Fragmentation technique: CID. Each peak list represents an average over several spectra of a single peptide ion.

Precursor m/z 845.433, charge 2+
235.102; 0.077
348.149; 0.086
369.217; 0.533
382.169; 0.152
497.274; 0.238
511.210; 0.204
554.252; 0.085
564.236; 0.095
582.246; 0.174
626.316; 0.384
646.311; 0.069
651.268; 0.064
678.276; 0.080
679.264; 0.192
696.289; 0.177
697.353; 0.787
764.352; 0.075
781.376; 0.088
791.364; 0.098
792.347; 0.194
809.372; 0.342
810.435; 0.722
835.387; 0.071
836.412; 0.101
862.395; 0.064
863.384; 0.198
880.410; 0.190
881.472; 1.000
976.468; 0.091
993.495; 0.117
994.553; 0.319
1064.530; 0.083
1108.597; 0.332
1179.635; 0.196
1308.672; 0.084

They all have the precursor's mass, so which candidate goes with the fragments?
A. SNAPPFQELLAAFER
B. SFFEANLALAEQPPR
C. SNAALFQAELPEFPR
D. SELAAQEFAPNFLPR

B

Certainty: secure
Fragment matches: b2 235.10 | int. FEA 348.15 | y3 369.22 | b3 382.17 | y4 497.27 | b4 511.21 | a5 554.25 | b5-H2O 564.24 | b5 582.25 | y5 626.32 | b6-H2O 678.28 | b6-NH3 679.26 | b6 696.29 | y6 697.35 | a7 781.38 | b7-H2O 791.36 | b7-NH3 792.35 | b7 809.37 | y7 810.44 | precursor-H2O 2+ 836.41 | b8-H2O 862.40 | b8-NH3 863.38 | b8 880.41 | y8 881.47 | b9-NH3 976.47 | b9 993.50 | y9 994.55 | b10 1064.53 | y10 1108.60 | y11 1179.64 | y12 1308.67